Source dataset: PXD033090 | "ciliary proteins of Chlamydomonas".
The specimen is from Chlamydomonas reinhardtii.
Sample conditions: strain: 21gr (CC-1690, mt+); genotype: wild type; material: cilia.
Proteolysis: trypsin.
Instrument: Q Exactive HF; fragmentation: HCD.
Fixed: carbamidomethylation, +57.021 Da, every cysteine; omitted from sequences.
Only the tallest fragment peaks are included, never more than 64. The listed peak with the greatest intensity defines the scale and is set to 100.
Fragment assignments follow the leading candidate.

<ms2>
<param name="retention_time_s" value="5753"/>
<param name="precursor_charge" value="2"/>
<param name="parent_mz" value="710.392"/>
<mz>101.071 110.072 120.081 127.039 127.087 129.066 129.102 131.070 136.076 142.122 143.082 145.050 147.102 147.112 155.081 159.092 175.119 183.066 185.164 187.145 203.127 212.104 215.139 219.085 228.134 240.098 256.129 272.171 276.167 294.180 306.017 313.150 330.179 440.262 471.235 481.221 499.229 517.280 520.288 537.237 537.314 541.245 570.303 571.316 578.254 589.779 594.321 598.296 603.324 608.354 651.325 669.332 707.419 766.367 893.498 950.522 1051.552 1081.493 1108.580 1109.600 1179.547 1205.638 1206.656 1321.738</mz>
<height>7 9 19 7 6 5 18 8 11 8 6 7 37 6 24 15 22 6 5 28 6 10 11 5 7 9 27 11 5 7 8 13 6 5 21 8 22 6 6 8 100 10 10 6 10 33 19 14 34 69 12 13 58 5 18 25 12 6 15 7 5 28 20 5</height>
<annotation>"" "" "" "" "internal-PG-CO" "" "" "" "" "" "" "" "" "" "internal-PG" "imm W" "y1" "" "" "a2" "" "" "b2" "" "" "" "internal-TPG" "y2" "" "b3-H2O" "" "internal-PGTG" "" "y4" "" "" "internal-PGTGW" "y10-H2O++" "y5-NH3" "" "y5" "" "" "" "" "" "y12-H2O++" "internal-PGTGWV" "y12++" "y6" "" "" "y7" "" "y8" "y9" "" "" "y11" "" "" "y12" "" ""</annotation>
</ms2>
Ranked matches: {"LTPGTGWVAPPAPR": "99%"}
Chemical formula: C66H102N18O17; Theoretical neutral mass: 1418.7670 Da; Share of listed intensity explained: 59%; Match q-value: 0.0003; Protein: Uncharacterized protein (CHLRE_05g243801v5, A0A2K3DSB2); Protein's organism: Chlamydomonas reinhardtii; Neutral mass: 1418.769 Da; Order not shown by the fragments: L1-T2, G4-T5, P11-A12